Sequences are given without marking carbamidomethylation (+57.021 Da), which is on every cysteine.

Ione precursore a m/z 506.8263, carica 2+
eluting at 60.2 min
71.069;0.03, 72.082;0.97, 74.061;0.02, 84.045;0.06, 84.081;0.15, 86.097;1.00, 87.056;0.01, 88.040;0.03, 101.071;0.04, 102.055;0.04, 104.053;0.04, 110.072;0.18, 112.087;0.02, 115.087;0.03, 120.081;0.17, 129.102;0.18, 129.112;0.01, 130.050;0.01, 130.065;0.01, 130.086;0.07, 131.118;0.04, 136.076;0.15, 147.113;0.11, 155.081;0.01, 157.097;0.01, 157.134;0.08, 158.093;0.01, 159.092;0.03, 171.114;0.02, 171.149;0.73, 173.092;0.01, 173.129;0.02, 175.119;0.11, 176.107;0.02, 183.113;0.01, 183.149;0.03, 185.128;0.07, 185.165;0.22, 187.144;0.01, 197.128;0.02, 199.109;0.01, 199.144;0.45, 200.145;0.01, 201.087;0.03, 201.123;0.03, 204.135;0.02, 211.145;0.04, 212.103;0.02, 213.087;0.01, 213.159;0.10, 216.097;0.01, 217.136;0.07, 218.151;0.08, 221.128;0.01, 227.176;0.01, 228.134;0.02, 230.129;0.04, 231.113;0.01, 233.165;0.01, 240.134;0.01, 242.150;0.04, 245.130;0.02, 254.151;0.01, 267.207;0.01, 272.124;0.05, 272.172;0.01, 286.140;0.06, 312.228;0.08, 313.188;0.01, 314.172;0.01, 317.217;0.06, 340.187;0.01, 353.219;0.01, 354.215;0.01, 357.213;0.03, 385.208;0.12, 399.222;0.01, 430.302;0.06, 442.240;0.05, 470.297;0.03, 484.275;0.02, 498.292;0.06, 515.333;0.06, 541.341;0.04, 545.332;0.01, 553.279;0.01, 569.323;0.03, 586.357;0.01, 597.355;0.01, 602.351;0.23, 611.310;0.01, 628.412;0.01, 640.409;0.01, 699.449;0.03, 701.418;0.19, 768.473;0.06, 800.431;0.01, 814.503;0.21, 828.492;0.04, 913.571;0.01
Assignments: y1 at 147.11, y2 at 218.15, y3 at 317.22, y4 at 430.30, y5 at 545.33, y6 at 602.35, y7 at 701.42, y8 at 814.50, y9 at 913.57, b2 at 199.14, b3 at 312.23, y1-H2O at 129.10, y1-NH3 at 130.09, y2-NH3 at 201.12, a2 at 171.15, internal-VG at 157.10, internal-VA at 171.11, internal-VL-CO at 185.17, internal-VL at 213.16, internal-VGD at 272.12, internal-GDL at 286.14, internal-DLVA at 399.22, immonium V at 72.08, immonium K-NH3 at 84.08, immonium L/I at 86.10, immonium D at 88.04, b2 isotope at 200.15
Peptide call: VVLVGDLVAK [very strong]
Formula: C47H85N11O13; Calculated monoisotopic mass: 1011.6328 Da; Mass error: +5.1 ppm; Share of listed intensity explained: 68%; Cleavages seen: 9 of 9; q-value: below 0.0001
Likely co-fragmented peptide: LAEALGLGLR [z=2] - y1 at 175.12, b2 at 185.13, b3 at 314.17, b4 at 385.21, b5 at 498.29, y5 at 515.33, y6 at 628.41, y7 at 699.45, y8 at 828.49

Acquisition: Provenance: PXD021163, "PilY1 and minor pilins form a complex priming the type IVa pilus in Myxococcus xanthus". organism=Myxococcus xanthus DK 1622. Sample details: strain: DK1622 derivative. The sample was digested using trypsin. Instrument of acquisition: Q Exactive.